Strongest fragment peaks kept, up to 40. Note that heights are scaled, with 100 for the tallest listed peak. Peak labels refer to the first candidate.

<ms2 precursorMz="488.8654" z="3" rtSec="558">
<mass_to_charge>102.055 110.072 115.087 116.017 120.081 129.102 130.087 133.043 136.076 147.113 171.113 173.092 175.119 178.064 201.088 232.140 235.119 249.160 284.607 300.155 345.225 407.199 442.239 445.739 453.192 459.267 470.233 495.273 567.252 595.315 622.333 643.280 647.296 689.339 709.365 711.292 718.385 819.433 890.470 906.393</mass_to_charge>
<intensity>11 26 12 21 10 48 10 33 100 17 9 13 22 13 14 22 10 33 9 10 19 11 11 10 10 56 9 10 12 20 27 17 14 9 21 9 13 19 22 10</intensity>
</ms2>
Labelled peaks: y1 +R at 175.119; y2 +G at 232.140; y3 +I at 345.225; y4 +N at 459.267; y5 +Y at 622.333; y6 +S at 709.365; y4-NH3 at 442.239; immonium C(cam) at 133.043; immonium Y at 136.076
Peptide candidates:
1. KM(ox)C(cam)C(cam)C(cam)SYNIGR | 0.99
Modifications: oxidation on M2, carbamidomethylation on C3, carbamidomethylation on C4 and carbamidomethylation on C5
Formula: C56H93N19O19S4
Calculated mass: 1463.5778 Da
Error: -2.3 ppm
Matched intensity: 40%
Organism: Homo sapiens
Measured neutral mass: 1463.574 Da

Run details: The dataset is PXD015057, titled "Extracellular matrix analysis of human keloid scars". In terms of species, the sample is from Homo sapiens. Sample details: material: dermis (de-epithelialized skin); extract: 0.5 M sodium chloride (loosely bound ECM fraction). Protease: trypsin. The instrument in this experiment was Q Exactive.